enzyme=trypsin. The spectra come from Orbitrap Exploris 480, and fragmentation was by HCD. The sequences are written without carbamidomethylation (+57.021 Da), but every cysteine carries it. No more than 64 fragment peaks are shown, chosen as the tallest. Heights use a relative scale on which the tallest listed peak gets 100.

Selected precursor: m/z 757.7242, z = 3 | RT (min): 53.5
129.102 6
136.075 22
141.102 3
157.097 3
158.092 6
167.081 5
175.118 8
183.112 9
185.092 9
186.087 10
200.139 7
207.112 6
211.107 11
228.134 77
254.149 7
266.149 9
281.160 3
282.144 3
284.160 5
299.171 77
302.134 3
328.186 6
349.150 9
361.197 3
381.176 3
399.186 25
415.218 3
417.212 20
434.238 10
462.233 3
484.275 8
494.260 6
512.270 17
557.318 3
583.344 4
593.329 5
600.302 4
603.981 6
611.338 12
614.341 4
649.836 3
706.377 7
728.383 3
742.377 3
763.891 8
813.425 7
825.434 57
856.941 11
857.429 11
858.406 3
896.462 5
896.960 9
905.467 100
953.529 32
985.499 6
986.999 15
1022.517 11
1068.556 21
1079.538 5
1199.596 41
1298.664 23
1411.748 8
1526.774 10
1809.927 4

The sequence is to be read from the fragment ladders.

From precursor m/z 757.7242 and charge 3+, the neutral mass comes to 2270.151 Da.

y series from the C-terminal end, starting value H2O + H+ (19.018):
y1 175.118: +156.100 = R
y2 361.197: +186.079 = W
y4 557.318: +196.121 = a gap (could be P + V, in either order)
y5 614.341: +57.023 = G
y6 728.383: +114.042 = N
y7 825.434: +97.051 = P
y8 953.529: +128.095 = K
y9 1068.556: +115.027 = D
y10 1199.596: +131.040 = M
y11 1298.664: +99.068 = V
y12 1411.748: +113.084 = L/I
y13 1526.774: +115.026 = D
y? 1809.927: +283.153 = a gap, left open
Delta mass, final y ion to intact peptide (MH+): 461.23 = a gap, left open

b series, N-terminal residue first, counted from a proton (1.007):
b2 228.134: +227.127 = a gap (could be A + R, or L/I + N, or Q + V, in either order)
b3 299.171: +71.037 = A
b4 462.233: +163.062 = Y

The steps fix (227.127 Da)AY(283.153 Da)DLVMDKPNG(196.121 Da)WR, where a mass stands for residues that they leave open. I and L are not distinguished.

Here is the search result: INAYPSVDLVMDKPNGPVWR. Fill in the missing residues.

The gap of 227.127 is IN, calculated 227.127.
The gap of 283.153 is PSV, calculated 283.153.
The gap of 196.121 is PV, calculated 196.121.
Calculated mass 2270.152 Da; observed 2270.151 Da.

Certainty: 99%
Fragment assignments:
136.08  Imm-Y
157.10  internal PS-CO
158.09  y1-NH3
167.08  internal PS-H2O
175.12  y1
185.09  internal PS
186.09  internal NA
200.14  a2
211.11  b2-NH3
228.13  b2
254.15  internal GPV
266.15  internal PSV-H2O
281.16  b3-H2O
282.14  b3-NH3
284.16  internal PSV
299.17  b3
302.13  internal SVD
328.19  internal VDL
349.15  internal NAY
361.20  y2
399.19  internal PSVD
415.22  internal SVDL
434.24  a4
462.23  b4
512.27  internal PSVDL
557.32  y4
600.30  y10++
611.34  internal PSVDLV
614.34  y5
649.84  y11++
706.38  y12++
728.38  y6
763.89  y13++
813.43  y14++
825.43  y7
856.94  y15++
896.46  y16-H2O++
896.96  y16-NH3++
905.47  y16++
953.53  y8
987.00  y17++
1022.52  y18++
1068.56  y9
1079.54  y19++
1199.60  y10
1298.66  y11
1411.75  y12
1526.77  y13
1809.93  y16